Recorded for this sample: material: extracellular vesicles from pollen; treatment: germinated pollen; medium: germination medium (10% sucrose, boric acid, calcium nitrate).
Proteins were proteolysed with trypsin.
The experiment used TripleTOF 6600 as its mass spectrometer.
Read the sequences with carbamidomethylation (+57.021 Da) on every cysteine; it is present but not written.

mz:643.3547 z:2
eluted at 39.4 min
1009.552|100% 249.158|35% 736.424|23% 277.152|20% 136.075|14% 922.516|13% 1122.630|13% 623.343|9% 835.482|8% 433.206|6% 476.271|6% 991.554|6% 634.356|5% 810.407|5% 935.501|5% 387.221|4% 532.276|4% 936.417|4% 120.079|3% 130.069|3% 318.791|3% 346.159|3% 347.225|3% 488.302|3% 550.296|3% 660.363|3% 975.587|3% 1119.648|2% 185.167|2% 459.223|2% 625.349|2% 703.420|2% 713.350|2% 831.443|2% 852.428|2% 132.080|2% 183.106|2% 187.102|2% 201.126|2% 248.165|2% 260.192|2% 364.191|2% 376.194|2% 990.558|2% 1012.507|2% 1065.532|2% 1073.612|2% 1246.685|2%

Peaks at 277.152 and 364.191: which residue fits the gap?
Subtraction gives 87.039, which matches the residue mass of serine (S) (87.032).

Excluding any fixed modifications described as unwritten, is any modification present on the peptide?
No modifications to list.

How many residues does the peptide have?
Its length is 11 residues.

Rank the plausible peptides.
#1 YLSSVLFESLK: 0.99

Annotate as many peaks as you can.
1009.55 → y9
249.16 → a2
736.42 → y6
277.15 → b2
136.08 → immonium Y
922.52 → y8
1122.63 → y10
623.34 → y5
835.48 → y7
433.21 → b4-H2O
476.27 → y4
991.55 → y9-H2O
634.36 → precursor-H2O++
387.22 → LSSV internal
532.28 → b5-H2O
120.08 → immonium F
347.23 → y3
550.30 → b5
260.19 → y2
364.19 → b3

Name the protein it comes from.
Cysteine synthase (CEY00_Acc07864, A0A2R6RDT8), residues 305 to 315.

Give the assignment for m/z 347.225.
The peak at m/z 347.225 comes from y3, that is, the last 3 residues (SLK), charge 1+.

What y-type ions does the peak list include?
y2, y3, y4, y5, y6, y7, y8, y9 and y10.